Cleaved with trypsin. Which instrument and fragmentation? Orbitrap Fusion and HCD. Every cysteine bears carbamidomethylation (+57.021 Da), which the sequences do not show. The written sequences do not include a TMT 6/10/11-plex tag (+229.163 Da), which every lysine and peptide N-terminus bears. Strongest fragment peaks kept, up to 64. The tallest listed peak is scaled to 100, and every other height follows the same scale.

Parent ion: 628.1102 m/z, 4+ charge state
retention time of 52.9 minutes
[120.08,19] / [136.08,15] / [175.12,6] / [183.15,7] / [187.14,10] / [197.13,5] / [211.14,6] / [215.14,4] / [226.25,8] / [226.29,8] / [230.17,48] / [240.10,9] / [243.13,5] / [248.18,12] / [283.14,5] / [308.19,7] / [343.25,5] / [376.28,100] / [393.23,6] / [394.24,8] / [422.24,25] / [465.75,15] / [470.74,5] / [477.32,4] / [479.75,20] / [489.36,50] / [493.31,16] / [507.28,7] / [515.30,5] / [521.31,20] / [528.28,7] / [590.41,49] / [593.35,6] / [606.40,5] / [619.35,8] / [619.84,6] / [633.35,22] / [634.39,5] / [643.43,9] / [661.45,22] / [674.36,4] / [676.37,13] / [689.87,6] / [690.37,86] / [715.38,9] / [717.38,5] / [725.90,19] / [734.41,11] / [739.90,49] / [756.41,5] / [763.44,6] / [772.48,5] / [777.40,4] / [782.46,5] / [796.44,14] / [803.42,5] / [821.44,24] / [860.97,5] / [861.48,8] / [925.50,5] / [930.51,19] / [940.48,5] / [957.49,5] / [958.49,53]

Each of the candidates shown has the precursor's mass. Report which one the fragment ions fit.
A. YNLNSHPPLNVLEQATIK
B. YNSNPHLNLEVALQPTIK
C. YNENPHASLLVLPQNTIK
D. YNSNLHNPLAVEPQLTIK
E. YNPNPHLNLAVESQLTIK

Which one? A, YNLNSHPPLNVLEQATIK. Per candidate, the matched b and y ions number 16 for A, 6 for B, 5 for C, 8 for D and 5 for E.

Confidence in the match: confident
Labelled peaks:
376.28 → y1
489.36 → y2
590.41 → y3
661.45 → y4
393.23 → b1
507.28 → b2
734.41 → b4
821.44 → b5
958.49 → b6
479.75 → b6^2
528.28 → b7^2
633.35 → b9^2
690.37 → b10^2
739.90 → b11^2
796.44 → b12^2
860.97 → b13^2
643.43 → y4-H2O
772.48 → y5-NH3
717.38 → b4-NH3
803.42 → b5-H2O
940.48 → b6-H2O
470.74 → b6-H2O^2
930.51 → a6
183.15 → int PL-CO
187.14 → int TI-CO
197.13 → int TI-H2O
211.14 → int PL
215.14 → int TI
243.13 → int LE
308.19 → int PPL
422.24 → int PPLN
521.31 → int PPLNV
634.39 → int PPLNVL
136.08 → immonium Y
230.17 → tag ion